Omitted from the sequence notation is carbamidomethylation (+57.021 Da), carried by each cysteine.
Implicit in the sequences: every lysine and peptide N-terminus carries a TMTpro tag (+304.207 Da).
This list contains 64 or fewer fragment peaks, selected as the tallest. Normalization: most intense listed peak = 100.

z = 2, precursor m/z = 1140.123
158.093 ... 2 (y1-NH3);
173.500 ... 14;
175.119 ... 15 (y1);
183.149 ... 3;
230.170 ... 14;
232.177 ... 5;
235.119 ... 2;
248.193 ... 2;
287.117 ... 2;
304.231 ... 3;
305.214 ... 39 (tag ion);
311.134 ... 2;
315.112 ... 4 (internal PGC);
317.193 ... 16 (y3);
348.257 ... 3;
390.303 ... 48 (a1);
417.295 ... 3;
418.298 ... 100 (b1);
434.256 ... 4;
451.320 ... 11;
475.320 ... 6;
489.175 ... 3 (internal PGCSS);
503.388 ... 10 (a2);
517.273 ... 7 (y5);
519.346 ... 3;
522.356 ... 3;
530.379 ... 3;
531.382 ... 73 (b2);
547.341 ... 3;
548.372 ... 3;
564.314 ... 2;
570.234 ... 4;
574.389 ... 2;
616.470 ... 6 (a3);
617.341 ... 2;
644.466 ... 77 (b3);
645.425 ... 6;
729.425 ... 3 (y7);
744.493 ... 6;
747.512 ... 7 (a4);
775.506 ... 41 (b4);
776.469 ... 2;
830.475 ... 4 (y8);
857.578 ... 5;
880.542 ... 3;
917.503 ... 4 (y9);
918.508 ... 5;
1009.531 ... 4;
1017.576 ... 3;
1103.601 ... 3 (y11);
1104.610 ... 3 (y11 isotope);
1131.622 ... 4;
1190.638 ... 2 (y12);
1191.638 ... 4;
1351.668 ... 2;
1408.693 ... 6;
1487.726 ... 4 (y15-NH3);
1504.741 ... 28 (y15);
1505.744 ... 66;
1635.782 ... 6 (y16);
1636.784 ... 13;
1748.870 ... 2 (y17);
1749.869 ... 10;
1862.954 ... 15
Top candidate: IILMPGCSSVSTLVAEAAR
Confidence in the match: 99%
Not ruled out: none found
Calculated mass: 2278.2350 Da
Matched intensity: 67%
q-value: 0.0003
Source protein: Gamma-aminobutyric acid type B receptor subunit 1 (Gabbr1, Q9Z0U4)
Protein's organism: Rattus norvegicus
Neutral mass: 2278.231 Da
Likely co-fragmented peptide: GLVAVITGGASGLGLSTAK (2+, m/z 1140.69): 451.320: y1 | 475.320: b2 | 522.356: y2 | 574.389: b3 | 645.425: b4 | 744.493: b5 | 857.578: b6 | 880.542: y6

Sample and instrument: Sample source (organism): Rattus norvegicus. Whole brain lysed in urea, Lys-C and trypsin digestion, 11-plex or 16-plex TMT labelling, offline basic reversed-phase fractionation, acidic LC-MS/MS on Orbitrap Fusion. The proteins were cleaved with trypsin. MS/MS on Orbitrap Fusion, fragmentation by HCD.